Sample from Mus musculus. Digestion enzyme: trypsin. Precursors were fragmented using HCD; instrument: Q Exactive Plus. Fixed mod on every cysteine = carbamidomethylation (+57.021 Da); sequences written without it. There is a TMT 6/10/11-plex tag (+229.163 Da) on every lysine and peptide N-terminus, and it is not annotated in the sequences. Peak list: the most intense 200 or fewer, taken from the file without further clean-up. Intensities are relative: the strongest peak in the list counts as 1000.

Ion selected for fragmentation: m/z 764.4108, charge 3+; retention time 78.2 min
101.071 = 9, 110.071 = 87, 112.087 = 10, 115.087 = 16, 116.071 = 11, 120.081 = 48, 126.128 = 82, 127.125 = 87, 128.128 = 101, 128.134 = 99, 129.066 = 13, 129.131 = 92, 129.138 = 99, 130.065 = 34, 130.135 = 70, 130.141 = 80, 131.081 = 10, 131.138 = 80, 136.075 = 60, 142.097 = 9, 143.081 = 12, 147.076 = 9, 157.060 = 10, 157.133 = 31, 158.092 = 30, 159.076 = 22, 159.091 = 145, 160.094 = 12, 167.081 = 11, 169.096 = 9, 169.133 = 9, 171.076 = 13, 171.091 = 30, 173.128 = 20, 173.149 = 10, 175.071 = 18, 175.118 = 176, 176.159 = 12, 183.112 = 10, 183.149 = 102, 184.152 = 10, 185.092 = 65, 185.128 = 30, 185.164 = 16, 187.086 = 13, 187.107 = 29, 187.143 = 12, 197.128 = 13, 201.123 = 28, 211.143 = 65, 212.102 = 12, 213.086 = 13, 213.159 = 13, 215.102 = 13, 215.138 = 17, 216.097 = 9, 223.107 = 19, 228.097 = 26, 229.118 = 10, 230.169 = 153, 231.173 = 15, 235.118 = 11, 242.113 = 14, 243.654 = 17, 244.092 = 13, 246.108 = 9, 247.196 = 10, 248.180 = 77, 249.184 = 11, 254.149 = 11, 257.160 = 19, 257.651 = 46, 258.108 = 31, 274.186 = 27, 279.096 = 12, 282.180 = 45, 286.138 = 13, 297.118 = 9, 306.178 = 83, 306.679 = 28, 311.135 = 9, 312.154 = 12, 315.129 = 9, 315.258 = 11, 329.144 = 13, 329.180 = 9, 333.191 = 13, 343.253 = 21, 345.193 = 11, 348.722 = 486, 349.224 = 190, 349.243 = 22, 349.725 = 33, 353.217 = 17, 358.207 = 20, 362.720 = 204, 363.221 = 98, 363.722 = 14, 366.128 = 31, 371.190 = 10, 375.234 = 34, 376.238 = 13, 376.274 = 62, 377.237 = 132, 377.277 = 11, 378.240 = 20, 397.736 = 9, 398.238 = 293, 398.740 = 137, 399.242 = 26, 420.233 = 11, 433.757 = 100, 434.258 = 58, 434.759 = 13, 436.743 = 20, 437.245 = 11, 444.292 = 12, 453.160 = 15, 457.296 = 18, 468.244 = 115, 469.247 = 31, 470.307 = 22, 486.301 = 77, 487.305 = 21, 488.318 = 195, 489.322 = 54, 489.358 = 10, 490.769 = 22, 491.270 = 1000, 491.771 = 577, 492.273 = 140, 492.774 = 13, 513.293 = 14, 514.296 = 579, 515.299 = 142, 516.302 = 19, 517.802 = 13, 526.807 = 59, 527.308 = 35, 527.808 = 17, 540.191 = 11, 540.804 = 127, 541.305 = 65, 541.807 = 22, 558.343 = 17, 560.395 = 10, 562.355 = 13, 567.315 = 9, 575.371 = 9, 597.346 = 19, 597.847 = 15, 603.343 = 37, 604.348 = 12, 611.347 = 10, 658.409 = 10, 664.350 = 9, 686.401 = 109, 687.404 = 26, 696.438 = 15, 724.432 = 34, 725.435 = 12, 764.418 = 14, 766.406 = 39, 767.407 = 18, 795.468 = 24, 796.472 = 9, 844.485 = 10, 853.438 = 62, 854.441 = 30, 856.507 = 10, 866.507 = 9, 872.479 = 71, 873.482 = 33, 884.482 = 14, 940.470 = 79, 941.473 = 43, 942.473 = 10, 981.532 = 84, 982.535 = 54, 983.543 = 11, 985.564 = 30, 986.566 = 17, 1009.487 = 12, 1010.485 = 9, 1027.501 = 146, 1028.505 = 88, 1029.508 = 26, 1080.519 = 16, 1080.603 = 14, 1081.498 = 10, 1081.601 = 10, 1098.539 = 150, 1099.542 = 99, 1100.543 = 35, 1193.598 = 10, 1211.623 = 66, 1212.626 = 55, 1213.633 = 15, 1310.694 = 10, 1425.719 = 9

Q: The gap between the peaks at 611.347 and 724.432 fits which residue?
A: Between the peaks lies a gap of 113.085, matching leucine or isoleucine (L/I), for which the residue mass is 113.084.

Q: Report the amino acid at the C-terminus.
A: R = arginine.

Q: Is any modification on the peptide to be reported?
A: No.

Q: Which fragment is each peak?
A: [(175.118, "y1+ +R"), (274.186, "y2+ +V"), (375.234, "y3+ +T"), (488.318, "y4+ +L"), (603.343, "y5+ +D"), (766.406, "y6+ +Y"), (853.438, "y7+ +S"), (940.470, "y8+ +S"), (1027.501, "y9+ +S"), (1098.539, "y10+ +A"), (1211.623, "y11+ +L"), (1310.694, "y12+ +V"), (1425.719, "y13+ +D"), (377.237, "b1+ +F"), (514.296, "b2+ +H"), (257.651, "b2++"), (611.347, "b3+ +P"), (306.178, "b3++"), (724.432, "b4+ +L"), (362.720, "b4++"), (795.468, "b5+ +A"), (398.238, "b5++"), (866.507, "b6+ +A"), (433.757, "b6++"), (981.532, "b7+ +D"), (491.270, "b7++"), (1080.603, "b8+ +V"), (540.804, "b8++"), (597.346, "b9++ +L"), (158.092, "y1-NH3+"), (257.160, "y2-NH3+"), (358.207, "y3-NH3+"), (470.307, "y4-H2O+"), (1009.487, "y9-H2O+"), (1080.519, "y10-H2O+"), (349.243, "a1+"), (486.301, "a2+"), (696.438, "a4+"), (115.087, "internal AA-CO"), (131.081, "internal AS-CO"), (143.081, "internal AA"), (147.076, "internal SS-CO"), (157.060, "internal SS-H2O"), (157.133, "internal LA-CO"), (159.076, "internal AS"), (173.128, "internal TV-CO"), (175.071, "internal SS"), (183.112, "internal TV-H2O"), (183.149, "internal PL-CO"), (185.128, "internal LA"), (185.164, "internal VL-CO"), (187.107, "internal DV-CO"), (187.143, "internal LT-CO"), (197.128, "internal LT-H2O"), (201.123, "internal TV"), (211.143, "internal PL"), (213.159, "internal VL"), (215.102, "internal DV"), (215.138, "internal LT"), (228.097, "internal ASS-H2O"), (229.118, "internal DL"), (235.118, "internal HP"), (246.108, "internal ASS"), (258.108, "internal AAD"), (279.096, "internal YD"), (282.180, "internal PLA"), (286.138, "internal ADV"), (353.217, "internal PLAA"), (366.128, "internal SYD"), (371.190, "internal LAAD"), (453.160, "internal SSYD"), (468.244, "internal PLAAD"), (567.315, "internal PLAADV"), (110.071, "imm(H)"), (112.087, "imm(R-NH3)"), (120.081, "imm(F)"), (136.075, "imm(Y)"), (230.169, "whole tag"), (126.128, "tag reporter"), (127.125, "tag reporter"), (128.128, "tag reporter"), (128.134, "tag reporter"), (129.131, "tag reporter"), (129.138, "tag reporter"), (130.135, "tag reporter"), (130.141, "tag reporter"), (131.138, "tag reporter"), (184.152, "internal PL-CO isotope"), (231.173, "whole tag isotope"), (306.679, "b3++ isotope"), (363.221, "b4++ isotope"), (363.722, "b4++ 2nd isotope"), (376.238, "y3+ isotope"), (378.240, "b1+ isotope"), (398.740, "b5++ isotope"), (399.242, "b5++ 2nd isotope"), (434.258, "b6++ isotope"), (434.759, "b6++ 2nd isotope"), (469.247, "internal PLAAD isotope"), (487.305, "a2+ isotope"), (489.322, "y4+ isotope"), (491.771, "b7++ isotope"), (492.273, "b7++ 2nd isotope"), (492.774, "b7++ 3rd isotope"), (515.299, "b2+ isotope"), (516.302, "b2+ 2nd isotope"), (541.305, "b8++ isotope"), (541.807, "b8++ 2nd isotope"), (597.847, "b9++ isotope"), (604.348, "y5+ isotope"), (725.435, "b4+ isotope"), (767.407, "y6+ isotope"), (796.472, "b5+ isotope"), (854.441, "y7+ isotope"), (941.473, "y8+ isotope"), (942.473, "y8+ 2nd isotope"), (982.535, "b7+ isotope"), (983.543, "b7+ 2nd isotope"), (1010.485, "y9-H2O+ isotope"), (1028.505, "y9+ isotope"), (1029.508, "y9+ 2nd isotope"), (1081.601, "b8+ isotope"), (1099.542, "y10+ isotope"), (1100.543, "y10+ 2nd isotope"), (1212.626, "y11+ isotope"), (1213.633, "y11+ 2nd isotope")]

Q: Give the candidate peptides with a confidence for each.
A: FHPLAADVLASSSYDLTVR (0.99)